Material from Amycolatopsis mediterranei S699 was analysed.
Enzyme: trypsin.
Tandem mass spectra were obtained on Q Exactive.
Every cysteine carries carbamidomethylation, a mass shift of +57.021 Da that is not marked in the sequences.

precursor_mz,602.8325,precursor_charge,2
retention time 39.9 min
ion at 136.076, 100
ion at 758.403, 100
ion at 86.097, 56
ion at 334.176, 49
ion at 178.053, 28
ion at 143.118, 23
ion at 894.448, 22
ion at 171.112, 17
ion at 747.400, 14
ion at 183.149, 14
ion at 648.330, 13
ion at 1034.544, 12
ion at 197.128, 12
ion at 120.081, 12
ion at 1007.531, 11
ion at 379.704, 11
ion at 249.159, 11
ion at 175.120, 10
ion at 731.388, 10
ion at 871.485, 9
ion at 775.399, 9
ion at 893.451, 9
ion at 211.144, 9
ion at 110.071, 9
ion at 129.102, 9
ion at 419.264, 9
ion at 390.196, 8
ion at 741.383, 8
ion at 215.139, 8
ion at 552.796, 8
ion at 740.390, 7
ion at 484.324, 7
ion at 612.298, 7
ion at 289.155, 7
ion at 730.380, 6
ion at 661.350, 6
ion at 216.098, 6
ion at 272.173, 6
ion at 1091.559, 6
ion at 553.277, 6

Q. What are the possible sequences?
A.
* LGYLPGTLNEK, probability 0.99

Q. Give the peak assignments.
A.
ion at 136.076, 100 [imm(Y)]
ion at 758.403, 100 [y7]
ion at 86.097, 56 [imm(L/I)]
ion at 334.176, 49 [b3]
ion at 178.053, 28 [none]
ion at 143.118, 23 [a2]
ion at 894.448, 22 [none]
ion at 171.112, 17 [b2]
ion at 747.400, 14 [none]
ion at 183.149, 14 [LP-CO internal]
ion at 648.330, 13 [none]
ion at 1034.544, 12 [y9]
ion at 197.128, 12 [TL-H2O internal]
ion at 120.081, 12 [none]
ion at 1007.531, 11 [none]
ion at 379.704, 11 [y7^2]
ion at 249.159, 11 [none]
ion at 175.120, 10 [none]
ion at 731.388, 10 [none]
ion at 871.485, 9 [y8]
ion at 775.399, 9 [none]
ion at 893.451, 9 [none]
ion at 211.144, 9 [LP internal]
ion at 110.071, 9 [none]
ion at 129.102, 9 [y1-H2O]
ion at 419.264, 9 [none]
ion at 390.196, 8 [y3]
ion at 741.383, 8 [y7-NH3]
ion at 215.139, 8 [TL internal]
ion at 552.796, 8 [none]
ion at 740.390, 7 [y7-H2O]
ion at 484.324, 7 [none]
ion at 612.298, 7 [PGTLNE internal]
ion at 289.155, 7 [none]
ion at 730.380, 6 [none]
ion at 661.350, 6 [y6]
ion at 216.098, 6 [none]
ion at 272.173, 6 [none]
ion at 1091.559, 6 [y10]
ion at 553.277, 6 [none]

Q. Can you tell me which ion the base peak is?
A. For m/z 136.076, the assignment is imm(Y): the immonium ion of tyrosine.

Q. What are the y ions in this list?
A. y3, y6, y7, y8, y9 and y10.

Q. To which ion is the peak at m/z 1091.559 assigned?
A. m/z: 1091.559 | Ion: y10 | Description: the last 10 residues (GYLPGTLNEK), charge 1+

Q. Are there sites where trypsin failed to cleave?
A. No.